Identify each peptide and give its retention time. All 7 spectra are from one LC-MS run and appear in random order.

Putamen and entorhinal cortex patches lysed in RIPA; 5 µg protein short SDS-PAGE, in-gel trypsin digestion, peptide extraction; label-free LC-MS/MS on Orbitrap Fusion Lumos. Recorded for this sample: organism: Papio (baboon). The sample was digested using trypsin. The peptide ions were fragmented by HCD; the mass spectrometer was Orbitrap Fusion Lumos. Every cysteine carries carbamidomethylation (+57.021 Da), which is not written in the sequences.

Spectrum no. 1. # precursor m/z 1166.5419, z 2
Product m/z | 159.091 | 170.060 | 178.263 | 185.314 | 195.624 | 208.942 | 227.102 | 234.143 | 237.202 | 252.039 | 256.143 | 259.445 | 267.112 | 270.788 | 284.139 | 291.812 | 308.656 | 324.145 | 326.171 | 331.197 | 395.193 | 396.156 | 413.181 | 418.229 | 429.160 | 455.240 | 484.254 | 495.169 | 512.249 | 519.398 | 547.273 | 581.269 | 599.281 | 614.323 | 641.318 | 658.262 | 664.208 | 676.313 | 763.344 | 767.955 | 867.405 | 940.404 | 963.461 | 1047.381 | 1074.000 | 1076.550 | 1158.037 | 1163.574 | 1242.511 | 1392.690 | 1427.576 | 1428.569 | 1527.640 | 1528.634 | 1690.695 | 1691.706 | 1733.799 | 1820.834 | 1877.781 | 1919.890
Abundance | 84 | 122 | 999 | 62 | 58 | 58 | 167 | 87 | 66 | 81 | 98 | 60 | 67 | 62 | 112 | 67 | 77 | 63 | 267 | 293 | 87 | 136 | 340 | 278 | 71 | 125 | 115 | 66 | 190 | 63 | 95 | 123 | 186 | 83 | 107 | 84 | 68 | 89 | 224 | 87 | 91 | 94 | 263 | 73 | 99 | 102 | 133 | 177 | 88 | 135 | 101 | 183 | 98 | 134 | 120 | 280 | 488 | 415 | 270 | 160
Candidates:
  WPEVSPEDTQSLSLSEESPSK: 99%
Labelled peaks: 159.09 -> immonium W | 227.10 -> int. PE | 234.14 -> y2 | 256.14 -> a2 | 284.14 -> b2 | 326.17 -> int. PEV | 331.20 -> y3 | 413.18 -> b3 | 418.23 -> y4 | 429.16 -> int. SPED | 484.25 -> a4 | 512.25 -> b4 | 547.27 -> y5 | 581.27 -> b5-H2O | 599.28 -> b5 | 658.26 -> int. PEDTQS | 676.31 -> y6 | 763.34 -> y7 | 867.41 -> y16 2+ | 940.40 -> b8 | 963.46 -> y9 | 1076.55 -> y10 | 1158.04 -> prec-NH3 2+ | 1163.57 -> y11 | 1392.69 -> y13 | 1733.80 -> y16 | 1820.83 -> y17 | 1919.89 -> y18
RT (min): 61.8

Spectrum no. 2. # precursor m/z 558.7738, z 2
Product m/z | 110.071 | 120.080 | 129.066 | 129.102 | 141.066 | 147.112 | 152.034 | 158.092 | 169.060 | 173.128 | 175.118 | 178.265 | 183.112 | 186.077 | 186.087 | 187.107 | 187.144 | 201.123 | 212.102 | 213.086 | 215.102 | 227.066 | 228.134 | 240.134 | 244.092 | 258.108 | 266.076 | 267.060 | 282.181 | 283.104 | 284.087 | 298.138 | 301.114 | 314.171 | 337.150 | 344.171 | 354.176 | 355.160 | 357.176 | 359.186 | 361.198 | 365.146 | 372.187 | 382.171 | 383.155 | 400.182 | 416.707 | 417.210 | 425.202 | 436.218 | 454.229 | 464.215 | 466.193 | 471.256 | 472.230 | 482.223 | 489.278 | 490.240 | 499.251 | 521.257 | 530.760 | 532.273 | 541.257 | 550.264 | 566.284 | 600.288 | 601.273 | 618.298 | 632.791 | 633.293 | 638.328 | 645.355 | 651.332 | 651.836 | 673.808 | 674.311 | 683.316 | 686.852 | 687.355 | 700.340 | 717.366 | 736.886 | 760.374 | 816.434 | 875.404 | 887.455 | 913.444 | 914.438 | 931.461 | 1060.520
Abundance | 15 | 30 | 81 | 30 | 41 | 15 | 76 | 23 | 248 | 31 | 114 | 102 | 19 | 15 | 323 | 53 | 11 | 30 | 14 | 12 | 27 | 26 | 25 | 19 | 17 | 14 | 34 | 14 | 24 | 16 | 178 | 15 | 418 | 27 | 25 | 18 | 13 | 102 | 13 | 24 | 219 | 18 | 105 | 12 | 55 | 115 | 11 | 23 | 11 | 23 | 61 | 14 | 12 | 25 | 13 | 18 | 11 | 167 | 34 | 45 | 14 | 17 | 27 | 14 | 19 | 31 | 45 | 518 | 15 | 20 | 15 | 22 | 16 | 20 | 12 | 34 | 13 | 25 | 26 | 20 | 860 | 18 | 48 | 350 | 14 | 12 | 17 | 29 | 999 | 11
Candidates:
  GQDVVQEWR: 99%
Labelled peaks: 158.09 -> a2 | 169.06 -> b2-NH3 | 175.12 -> y1 | 186.09 -> b2 | 187.11 -> int. DV-CO | 215.10 -> int. DV | 228.13 -> int. VQ | 244.09 -> int. QD | 258.11 -> int. QE | 283.10 -> b3-H2O | 284.09 -> b3-NH3 | 301.11 -> b3 | 314.17 -> int. DVV | 344.17 -> y2-NH3 | 357.18 -> int. VQE | 359.19 -> y5 2+ | 361.20 -> y2 | 372.19 -> a4 | 382.17 -> b4-H2O | 383.16 -> b4-NH3 | 400.18 -> b4 | 471.26 -> a5 | 472.23 -> y3-H2O | 482.22 -> b5-NH3 | 490.24 -> y3 | 499.25 -> b5 | 521.26 -> y8-H2O 2+ | 550.26 -> prec-NH3 2+ | 600.29 -> y4-H2O | 601.27 -> y4-NH3 | 618.30 -> y4 | 700.34 -> y5-NH3 | 717.37 -> y5 | 816.43 -> y6 | 913.44 -> y7-H2O | 914.44 -> y7-NH3 | 931.46 -> y7
RT (min): 37.2

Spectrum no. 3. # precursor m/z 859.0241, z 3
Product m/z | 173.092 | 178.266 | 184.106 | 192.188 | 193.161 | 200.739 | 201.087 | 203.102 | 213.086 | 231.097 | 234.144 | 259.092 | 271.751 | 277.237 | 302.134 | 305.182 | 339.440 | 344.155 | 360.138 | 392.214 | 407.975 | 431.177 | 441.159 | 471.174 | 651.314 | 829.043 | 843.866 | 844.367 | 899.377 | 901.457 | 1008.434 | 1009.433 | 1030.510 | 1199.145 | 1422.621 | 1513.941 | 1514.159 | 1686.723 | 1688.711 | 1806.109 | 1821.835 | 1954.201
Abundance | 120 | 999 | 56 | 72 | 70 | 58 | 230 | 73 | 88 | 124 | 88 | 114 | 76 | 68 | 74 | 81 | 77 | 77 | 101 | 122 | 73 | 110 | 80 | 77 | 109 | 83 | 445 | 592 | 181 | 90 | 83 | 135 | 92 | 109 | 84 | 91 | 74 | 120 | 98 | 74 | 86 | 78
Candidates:
  AETEEAEEPEEDGEEHICVSASK: 99%
Labelled peaks: 173.09 -> a2 | 201.09 -> b2 | 234.14 -> y2 | 302.13 -> b3 | 305.18 -> y3 | 360.14 -> int. ETE | 392.21 -> y4 | 431.18 -> b4 | 471.17 -> int. PEED | 651.31 -> y6 | 843.87 -> y15 2+ | 844.37 -> y15 2+ M+1 | 899.38 -> y16-H2O 2+ | 901.46 -> y8 | 1008.43 -> y18 2+ | 1686.72 -> y15
RT (min): 35.5

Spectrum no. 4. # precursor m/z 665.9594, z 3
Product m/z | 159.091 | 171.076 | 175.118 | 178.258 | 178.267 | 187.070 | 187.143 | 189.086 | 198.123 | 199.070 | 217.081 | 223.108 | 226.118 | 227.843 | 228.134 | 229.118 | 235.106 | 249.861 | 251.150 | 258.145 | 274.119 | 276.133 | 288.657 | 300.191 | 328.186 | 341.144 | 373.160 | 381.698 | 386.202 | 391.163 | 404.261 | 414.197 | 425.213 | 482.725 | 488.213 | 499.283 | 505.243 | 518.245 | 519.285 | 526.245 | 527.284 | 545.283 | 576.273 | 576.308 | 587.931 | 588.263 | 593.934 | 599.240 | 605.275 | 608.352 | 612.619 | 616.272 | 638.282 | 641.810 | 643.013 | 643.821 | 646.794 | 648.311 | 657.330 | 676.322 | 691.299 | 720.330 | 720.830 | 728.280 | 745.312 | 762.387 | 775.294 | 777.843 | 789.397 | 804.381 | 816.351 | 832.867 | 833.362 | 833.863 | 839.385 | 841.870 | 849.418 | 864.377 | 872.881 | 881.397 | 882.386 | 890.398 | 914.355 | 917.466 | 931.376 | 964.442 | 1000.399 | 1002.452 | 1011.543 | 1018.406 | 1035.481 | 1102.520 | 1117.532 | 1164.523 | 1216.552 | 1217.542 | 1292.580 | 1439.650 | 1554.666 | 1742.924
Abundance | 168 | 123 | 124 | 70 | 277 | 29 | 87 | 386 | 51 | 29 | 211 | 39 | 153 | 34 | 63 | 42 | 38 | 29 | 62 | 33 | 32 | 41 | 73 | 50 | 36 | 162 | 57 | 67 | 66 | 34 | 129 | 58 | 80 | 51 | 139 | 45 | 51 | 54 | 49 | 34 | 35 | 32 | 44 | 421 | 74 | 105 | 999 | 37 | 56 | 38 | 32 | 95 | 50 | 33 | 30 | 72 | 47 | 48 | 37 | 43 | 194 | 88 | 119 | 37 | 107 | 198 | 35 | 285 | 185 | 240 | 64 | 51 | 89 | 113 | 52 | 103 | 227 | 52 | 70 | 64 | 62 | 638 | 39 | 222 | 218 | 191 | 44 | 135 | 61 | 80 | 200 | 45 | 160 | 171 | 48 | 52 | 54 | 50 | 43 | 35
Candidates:
  SEPQDFQEADSWGDTKR: 99%
Labelled peaks: 159.09 -> immonium W | 175.12 -> y1 | 187.07 -> int. AD | 189.09 -> a2 | 198.12 -> int. PQ-CO | 199.07 -> b2-H2O | 217.08 -> b2 | 226.12 -> int. PQ | 274.12 -> int. SW | 276.13 -> int. FQ | 288.66 -> y5 2+ | 341.14 -> int. PQD | 381.70 -> y6 2+ | 391.16 -> int. QDF | 404.26 -> y3 | 425.21 -> y7 2+ | 482.73 -> y8 2+ | 488.21 -> int. PQDF | 518.25 -> y9 2+ | 519.29 -> y4 | 576.31 -> y5 | 593.93 -> y15 3+ | 616.27 -> int. PQDFQ | 638.28 -> y11-NH3 2+ | 646.79 -> y11 2+ | 720.33 -> y12 2+ | 720.83 -> y12 2+ M+1 | 745.31 -> int. PQDFQE | 762.39 -> y6 | 777.84 -> y13 2+ | 832.87 -> y14-H2O 2+ | 833.36 -> y14-NH3 2+ | 833.86 -> y14-NH3 2+ M+1 | 841.87 -> y14 2+ | 849.42 -> y7 | 881.40 -> y15-H2O 2+ | 890.40 -> y15 2+ | 964.44 -> y8 | 1035.48 -> y9 | 1164.52 -> y10 | 1292.58 -> y11 | 1439.65 -> y12 | 1554.67 -> y13
RT (min): 39.5

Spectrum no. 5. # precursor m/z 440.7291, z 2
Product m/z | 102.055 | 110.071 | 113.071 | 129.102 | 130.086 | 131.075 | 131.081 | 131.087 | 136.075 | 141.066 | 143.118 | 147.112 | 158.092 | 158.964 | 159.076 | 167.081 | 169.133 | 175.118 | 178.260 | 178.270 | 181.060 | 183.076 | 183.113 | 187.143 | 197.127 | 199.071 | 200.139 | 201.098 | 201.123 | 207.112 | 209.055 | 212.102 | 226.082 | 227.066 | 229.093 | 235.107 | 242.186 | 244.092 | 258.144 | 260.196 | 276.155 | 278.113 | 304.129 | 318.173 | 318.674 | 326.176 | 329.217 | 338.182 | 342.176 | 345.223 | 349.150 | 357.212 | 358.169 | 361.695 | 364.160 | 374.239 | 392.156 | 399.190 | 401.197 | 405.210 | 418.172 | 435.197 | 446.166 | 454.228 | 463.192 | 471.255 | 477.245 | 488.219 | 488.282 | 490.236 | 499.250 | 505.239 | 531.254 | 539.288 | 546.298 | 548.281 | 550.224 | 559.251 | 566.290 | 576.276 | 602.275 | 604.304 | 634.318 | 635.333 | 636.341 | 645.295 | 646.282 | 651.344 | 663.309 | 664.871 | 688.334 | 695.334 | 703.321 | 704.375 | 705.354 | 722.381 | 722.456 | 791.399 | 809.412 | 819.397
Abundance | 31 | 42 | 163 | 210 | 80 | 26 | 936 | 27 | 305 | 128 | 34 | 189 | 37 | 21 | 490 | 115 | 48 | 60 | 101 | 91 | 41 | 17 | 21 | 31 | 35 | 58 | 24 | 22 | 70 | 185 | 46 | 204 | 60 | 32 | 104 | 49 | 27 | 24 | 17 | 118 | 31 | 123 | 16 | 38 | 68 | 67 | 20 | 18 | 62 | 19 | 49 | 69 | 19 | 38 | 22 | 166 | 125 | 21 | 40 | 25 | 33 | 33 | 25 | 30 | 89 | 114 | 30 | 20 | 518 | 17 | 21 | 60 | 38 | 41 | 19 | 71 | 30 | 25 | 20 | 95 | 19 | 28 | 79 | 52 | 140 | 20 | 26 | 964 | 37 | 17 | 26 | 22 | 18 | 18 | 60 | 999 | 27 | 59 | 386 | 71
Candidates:
  ASAYNNLK: 99%
Labelled peaks: 129.10 -> y1-H2O | 130.09 -> y1-NH3 | 131.08 -> a2 | 136.08 -> immonium Y | 141.07 -> b2-H2O | 147.11 -> y1 | 159.08 -> b2 | 201.10 -> int. NN-CO | 207.11 -> int. AY-CO | 212.10 -> b3-H2O | 229.09 -> int. NN | 235.11 -> int. AY | 242.19 -> y2-H2O | 260.20 -> y2 | 278.11 -> int. YN | 326.18 -> y5 2+ | 342.18 -> int. NNL | 349.15 -> int. AYN | 357.21 -> y3-NH3 | 361.70 -> y6 2+ | 374.24 -> y3 | 392.16 -> int. YNN | 405.21 -> y7 2+ | 463.19 -> int. AYNN | 471.26 -> y4-NH3 | 488.28 -> y4 | 505.24 -> int. YNNL | 634.32 -> y5-NH3 | 651.34 -> y5 | 705.35 -> y6-NH3 | 722.38 -> y6 | 791.40 -> y7-H2O | 809.41 -> y7
RT (min): 20.3

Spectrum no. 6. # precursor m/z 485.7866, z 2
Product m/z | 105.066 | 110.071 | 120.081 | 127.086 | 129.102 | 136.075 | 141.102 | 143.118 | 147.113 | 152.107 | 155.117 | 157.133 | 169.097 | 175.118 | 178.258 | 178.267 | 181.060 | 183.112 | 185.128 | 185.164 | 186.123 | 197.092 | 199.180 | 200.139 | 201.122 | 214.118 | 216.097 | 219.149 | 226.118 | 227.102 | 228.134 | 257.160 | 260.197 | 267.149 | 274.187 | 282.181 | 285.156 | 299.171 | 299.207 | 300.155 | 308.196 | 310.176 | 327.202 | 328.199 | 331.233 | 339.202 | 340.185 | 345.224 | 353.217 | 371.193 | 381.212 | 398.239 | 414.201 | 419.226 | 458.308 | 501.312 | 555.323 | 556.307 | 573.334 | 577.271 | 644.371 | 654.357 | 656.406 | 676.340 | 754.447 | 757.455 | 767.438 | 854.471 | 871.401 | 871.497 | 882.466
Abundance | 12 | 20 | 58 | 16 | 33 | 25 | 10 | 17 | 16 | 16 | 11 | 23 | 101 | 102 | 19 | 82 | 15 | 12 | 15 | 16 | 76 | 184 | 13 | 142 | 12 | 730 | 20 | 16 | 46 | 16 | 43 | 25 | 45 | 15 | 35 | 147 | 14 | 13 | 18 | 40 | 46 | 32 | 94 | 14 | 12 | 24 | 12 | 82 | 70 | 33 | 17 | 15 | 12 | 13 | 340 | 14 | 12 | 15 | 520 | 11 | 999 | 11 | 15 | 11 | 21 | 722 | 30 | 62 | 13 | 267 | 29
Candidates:
  VNIADLAVR: 99%
Labelled peaks: 157.13 -> int. IA-CO | 175.12 -> y1 | 185.13 -> int. IA | 186.12 -> a2 | 197.09 -> b2-NH3 | 200.14 -> int. NI-CO | 214.12 -> b2 | 228.13 -> int. NI | 257.16 -> y2-NH3 | 274.19 -> y2 | 299.17 -> int. NIA | 299.21 -> a3 | 300.16 -> int. IAD | 310.18 -> b3-NH3 | 327.20 -> b3 | 328.20 -> y3-NH3 | 345.22 -> y3 | 371.19 -> int. ADLA | 381.21 -> b4-NH3 | 398.24 -> b4 | 414.20 -> int. NIAD | 458.31 -> y4 | 555.32 -> y5-H2O | 556.31 -> y5-NH3 | 573.33 -> y5 | 644.37 -> y6 | 757.46 -> y7 | 854.47 -> y8-NH3 | 871.50 -> y8
RT (min): 50.1

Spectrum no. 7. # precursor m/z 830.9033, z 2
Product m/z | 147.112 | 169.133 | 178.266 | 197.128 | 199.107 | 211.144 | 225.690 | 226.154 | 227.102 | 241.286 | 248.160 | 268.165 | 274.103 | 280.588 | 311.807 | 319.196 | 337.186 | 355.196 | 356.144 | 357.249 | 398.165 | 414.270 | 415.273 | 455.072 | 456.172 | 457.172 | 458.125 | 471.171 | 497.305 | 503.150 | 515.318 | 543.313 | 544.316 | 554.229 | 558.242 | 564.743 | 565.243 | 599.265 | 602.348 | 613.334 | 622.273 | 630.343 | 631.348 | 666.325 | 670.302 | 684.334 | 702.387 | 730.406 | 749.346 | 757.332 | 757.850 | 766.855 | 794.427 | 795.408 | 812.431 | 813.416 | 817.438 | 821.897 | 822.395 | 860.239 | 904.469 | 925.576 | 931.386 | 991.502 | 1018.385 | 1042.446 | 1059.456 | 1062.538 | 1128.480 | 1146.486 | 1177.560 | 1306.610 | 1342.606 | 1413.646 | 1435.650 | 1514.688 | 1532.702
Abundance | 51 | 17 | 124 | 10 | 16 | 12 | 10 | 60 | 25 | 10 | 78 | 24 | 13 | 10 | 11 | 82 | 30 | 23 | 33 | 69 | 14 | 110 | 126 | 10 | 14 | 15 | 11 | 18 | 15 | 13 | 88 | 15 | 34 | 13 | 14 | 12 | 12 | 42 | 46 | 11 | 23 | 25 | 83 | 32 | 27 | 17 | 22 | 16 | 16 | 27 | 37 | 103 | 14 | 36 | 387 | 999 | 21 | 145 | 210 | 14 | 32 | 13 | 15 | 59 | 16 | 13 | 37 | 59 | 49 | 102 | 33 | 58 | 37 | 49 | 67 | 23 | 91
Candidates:
  KPEEDASSSQSPVATK: 99%
Labelled peaks: 147.11 -> y1 | 169.13 -> int. PV-CO | 197.13 -> int. PV | 199.11 -> int. PE-CO | 226.15 -> b2 | 227.10 -> int. PE | 248.16 -> y2 | 268.17 -> int. PVA | 274.10 -> int. DAS | 319.20 -> y3 | 337.19 -> b3-H2O | 355.20 -> b3 | 356.14 -> int. PEE | 471.17 -> int. PEED | 497.31 -> y5-H2O | 515.32 -> y5 | 564.74 -> b11-H2O 2+ | 565.24 -> b11-H2O 2+ M+1 | 599.27 -> b5 | 602.35 -> y6 | 622.27 -> b12 2+ | 670.30 -> b6 | 730.41 -> y7 | 757.33 -> b7 | 757.85 -> b15 2+ | 766.86 -> y15 2+ | 817.44 -> y8 | 821.90 -> prec-H2O 2+ | 822.40 -> prec-NH3 2+ | 904.47 -> y9 | 991.50 -> y10 | 1059.46 -> b10 | 1062.54 -> y11 | 1128.48 -> b11-H2O | 1146.49 -> b11 | 1177.56 -> y12 | 1306.61 -> y13 | 1342.61 -> b13 | 1413.65 -> b14 | 1435.65 -> y14 | 1514.69 -> b15 | 1532.70 -> y15
RT (min): 18.7